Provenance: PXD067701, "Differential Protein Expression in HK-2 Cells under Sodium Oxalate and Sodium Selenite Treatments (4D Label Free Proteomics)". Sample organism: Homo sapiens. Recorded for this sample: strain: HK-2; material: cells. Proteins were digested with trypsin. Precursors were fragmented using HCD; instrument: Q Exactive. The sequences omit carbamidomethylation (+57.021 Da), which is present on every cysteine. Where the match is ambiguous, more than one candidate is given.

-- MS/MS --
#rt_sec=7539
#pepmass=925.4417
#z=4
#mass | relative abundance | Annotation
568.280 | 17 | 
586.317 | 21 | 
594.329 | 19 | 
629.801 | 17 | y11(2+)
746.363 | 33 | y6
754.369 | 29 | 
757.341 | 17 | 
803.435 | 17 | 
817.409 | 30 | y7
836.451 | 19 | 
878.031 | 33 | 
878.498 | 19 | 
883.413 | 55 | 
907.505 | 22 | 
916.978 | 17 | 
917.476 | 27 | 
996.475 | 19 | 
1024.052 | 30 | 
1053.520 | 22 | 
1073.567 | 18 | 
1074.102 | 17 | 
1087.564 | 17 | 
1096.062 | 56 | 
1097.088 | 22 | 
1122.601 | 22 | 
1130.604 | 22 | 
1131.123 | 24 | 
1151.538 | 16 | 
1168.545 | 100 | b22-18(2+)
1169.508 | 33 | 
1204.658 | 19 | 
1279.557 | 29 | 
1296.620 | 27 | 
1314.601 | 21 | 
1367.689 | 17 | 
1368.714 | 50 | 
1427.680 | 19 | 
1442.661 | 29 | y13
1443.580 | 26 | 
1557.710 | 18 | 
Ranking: {"DFVNEAISHWELQSEGGQSAAPSPASWACSPNLR": "uncertain, 60%", "none of these": "uncertain, 40%"}
Neutral mass: 3697.738 Da